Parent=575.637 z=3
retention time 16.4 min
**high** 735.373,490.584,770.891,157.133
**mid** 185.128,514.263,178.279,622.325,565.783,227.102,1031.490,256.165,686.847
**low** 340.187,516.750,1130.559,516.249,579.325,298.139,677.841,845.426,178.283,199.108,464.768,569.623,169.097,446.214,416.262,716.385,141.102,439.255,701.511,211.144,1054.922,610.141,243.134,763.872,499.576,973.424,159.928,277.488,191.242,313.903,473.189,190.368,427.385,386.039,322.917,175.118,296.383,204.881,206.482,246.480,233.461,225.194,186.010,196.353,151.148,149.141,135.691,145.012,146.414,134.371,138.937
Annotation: y1 +R 175.118; y4 +AVA 416.262; y5 +Y 579.325; y6 +H 716.385; y7 +E 845.426; y9 +GE 1031.490; y9²⁺ 516.249; y10 +V 1130.559; y10²⁺ 565.783; y11²⁺ +I 622.325; y12²⁺ +E 686.847; y13²⁺ +P 735.373; y13³⁺ 490.584; y14²⁺ +A 770.891; y14³⁺ 514.263; b2 +AL 185.128; b3 +A 256.165; y12-H2O²⁺ 677.841; a2 157.133; internal AP-CO 141.102; internal AP 169.097; internal PE-CO 199.108; internal PE 227.102; internal EI 243.134; internal APE 298.139; internal PEI 340.187; internal PEIV 439.255; y9²⁺ isotope 516.750
What it could be:
#1 ALAPEIVGEEHYAVAR, almost certain, 99%
Modified residues: none; Molecular formula: C77H121N21O24; Theoretical neutral mass: 1723.8893 Da; Share of listed intensity explained: 82%; Cleavages seen: 11 of 15; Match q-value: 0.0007; From protein: ATP synthase subunit beta (atpD, P37809); Species: Bacillus subtilis; Measured neutral mass: 1723.889 Da; Order not fixed by the main ion series: A1-L2, G8-E9, A13-A15

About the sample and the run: Species sampled: Bacillus subtilis subsp. subtilis str. 168. Digested with trypsin. Which instrument? Orbitrap Fusion Lumos.